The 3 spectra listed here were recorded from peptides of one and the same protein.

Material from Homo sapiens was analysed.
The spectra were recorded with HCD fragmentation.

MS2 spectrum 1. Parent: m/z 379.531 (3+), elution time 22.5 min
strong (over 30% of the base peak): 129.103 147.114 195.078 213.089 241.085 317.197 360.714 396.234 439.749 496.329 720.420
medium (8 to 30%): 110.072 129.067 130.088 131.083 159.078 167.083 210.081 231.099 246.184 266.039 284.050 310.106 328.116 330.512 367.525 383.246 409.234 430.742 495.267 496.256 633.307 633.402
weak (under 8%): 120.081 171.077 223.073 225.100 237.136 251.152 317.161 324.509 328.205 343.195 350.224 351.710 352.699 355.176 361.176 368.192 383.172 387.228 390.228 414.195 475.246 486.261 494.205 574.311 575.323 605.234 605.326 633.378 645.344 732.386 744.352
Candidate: EESASHLHVK (prob. 99%)
Fragment ions:
110.072	imm(H)
129.103	y1-18
130.088	y1-17
131.083	internal-SA-28
147.114	y1
159.078	internal-SA
225.100	internal-SH
231.099	a2
237.136	internal-HV
241.085	b2-18
246.184	y2
251.152	internal-HL
317.197	y5^2+
328.116	b3-18
350.224	internal-LHV
351.710	y6-18^2+
360.714	y6^2+
383.172	internal-SASH
383.246	y3
387.228	y7-18^2+
396.234	y7^2+
430.742	y8-18^2+
439.749	y8^2+
475.246	internal-SHLH
495.267	y9-18^2+
496.329	y4
720.420	y6

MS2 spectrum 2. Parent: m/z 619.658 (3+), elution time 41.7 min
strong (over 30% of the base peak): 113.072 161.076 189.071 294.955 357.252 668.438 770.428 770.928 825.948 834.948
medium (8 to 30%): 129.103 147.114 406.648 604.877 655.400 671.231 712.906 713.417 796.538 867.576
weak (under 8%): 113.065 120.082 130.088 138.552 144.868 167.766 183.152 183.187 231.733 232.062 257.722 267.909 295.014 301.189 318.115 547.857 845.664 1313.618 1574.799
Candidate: GMEN(deam)DTNNLAKPTLPIK (prob. 98%)
Fragment ions:
129.103	y1-18
130.088	y1-17
147.114	y1
161.076	a2
189.071	b2
318.115	b3
357.252	y3
547.857	y10^2+
604.877	y11^2+
655.400	y12^2+
668.438	y6
712.906	y13^2+
770.428	y14^2+
770.928	y14^2+ M+1
796.538	y7
825.948	y15-18^2+
834.948	y15^2+
867.576	y8

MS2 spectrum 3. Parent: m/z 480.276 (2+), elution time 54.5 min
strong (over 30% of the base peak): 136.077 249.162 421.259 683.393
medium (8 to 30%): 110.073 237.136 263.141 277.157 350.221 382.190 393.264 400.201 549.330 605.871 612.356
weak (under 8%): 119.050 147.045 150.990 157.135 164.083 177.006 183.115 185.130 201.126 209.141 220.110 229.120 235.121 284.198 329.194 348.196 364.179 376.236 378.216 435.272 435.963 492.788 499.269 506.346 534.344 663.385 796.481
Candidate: YLAIVHPF (prob. 99%)
Fragment ions:
110.073	imm(H)
136.077	imm(Y)
157.135	internal-LA-28
185.130	internal-LA
209.141	internal-VH-28
235.121	internal-HP
237.136	internal-VH
249.162	a2
263.141	y2
277.157	b2
284.198	internal-AIV
348.196	b3
350.221	internal-IVH
382.190	y3-18
400.201	y3
421.259	internal-AIVH
499.269	y4
612.356	y5
683.393	y6
796.481	y7

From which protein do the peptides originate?
Proteinase-activated receptor 3 (F2RL2, O00254).

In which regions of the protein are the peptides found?
GMENDTNNLAKPTLPIK (22-38), EESASHLHVK (72-81), YLAIVHPF (192-199).

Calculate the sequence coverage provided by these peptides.
Coverage by residue: 35 of 374 (9%).